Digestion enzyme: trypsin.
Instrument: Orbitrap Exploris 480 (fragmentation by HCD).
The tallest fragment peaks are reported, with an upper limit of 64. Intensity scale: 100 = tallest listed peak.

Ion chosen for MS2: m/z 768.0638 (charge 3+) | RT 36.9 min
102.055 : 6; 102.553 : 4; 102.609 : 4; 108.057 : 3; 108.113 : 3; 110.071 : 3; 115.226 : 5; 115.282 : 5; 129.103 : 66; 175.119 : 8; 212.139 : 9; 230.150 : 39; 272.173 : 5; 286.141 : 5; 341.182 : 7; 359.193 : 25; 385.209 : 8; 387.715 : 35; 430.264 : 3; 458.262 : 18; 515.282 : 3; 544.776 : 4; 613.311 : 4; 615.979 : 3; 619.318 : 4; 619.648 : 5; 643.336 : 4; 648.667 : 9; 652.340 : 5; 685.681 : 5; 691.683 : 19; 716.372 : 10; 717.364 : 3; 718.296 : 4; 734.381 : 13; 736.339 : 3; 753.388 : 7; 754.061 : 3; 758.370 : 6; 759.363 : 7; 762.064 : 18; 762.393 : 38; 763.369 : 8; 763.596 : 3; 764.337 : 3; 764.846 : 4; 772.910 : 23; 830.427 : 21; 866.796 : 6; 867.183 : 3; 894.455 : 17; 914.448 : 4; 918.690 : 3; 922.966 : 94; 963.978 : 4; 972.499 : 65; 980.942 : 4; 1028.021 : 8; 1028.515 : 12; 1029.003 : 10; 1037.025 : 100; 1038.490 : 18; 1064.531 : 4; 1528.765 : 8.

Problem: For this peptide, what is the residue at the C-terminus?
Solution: R = arginine.

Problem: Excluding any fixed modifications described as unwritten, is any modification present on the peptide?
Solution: No, none.

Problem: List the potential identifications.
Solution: TKEVGQDIQSKAQDTREAAAR (0.99)

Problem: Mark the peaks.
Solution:
ion	m/z
y1	175.119
y7++	387.715
y10++	544.776
y12++	652.340
y13++	716.372
y14++	772.910
y15++	830.427
y16++	894.455
y17++	922.966
y18++	972.499
y18+++	648.667
y19++	1037.025
y19+++	691.683
y20+++	734.381
b2	230.150
b3	359.193
b4	458.262
b5	515.282
b6	643.336
b7	758.370
b14	1528.765
b20++	1064.531
y17-NH3++	914.448
y18-NH3++	963.978
y19-H2O++	1028.021
y19-NH3++	1028.515
b2-H2O	212.139
b3-H2O	341.182
a4	430.264
prec-H2O+++	762.064
prec-NH3+++	762.393
internal EVG	286.141
immonium E	102.055